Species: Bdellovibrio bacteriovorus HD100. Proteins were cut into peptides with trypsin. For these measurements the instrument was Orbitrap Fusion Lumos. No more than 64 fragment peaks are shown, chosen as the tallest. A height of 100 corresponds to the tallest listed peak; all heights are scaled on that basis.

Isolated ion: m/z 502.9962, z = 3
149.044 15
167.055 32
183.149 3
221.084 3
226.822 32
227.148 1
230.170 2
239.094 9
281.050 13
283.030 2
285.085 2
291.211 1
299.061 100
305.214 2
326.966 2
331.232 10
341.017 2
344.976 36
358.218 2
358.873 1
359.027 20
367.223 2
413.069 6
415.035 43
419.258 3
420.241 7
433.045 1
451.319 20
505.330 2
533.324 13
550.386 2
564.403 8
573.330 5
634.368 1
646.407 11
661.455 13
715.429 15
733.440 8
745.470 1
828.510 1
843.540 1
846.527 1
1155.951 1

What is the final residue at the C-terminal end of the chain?
Lysine, written K.

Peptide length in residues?
Number of residues: 8.

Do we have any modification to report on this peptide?
Modified: yes (a TMTpro tag on the N-terminus and a TMTpro tag on K8).

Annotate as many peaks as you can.
y1	451.319
y2	564.403
y3	661.455
y3^2	331.232
b1	420.241
b2	533.324
b3	646.407
b4	733.440
b5	846.527
b4-H2O	715.429
b5-H2O	828.510
a2	505.330
whole tag	305.214

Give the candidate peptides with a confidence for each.
  (tmtpro)-DLISLPLK(tmtpro): 0.99

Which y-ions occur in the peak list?
y1, y2 and y3.

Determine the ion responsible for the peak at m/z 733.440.
mz=733.440; ion=b4; description=the first 4 residues (DLIS), charge 1+

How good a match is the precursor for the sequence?
m/z calculated: 502.9965. Resulting error: -0.7 ppm.

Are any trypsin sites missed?
No site was missed.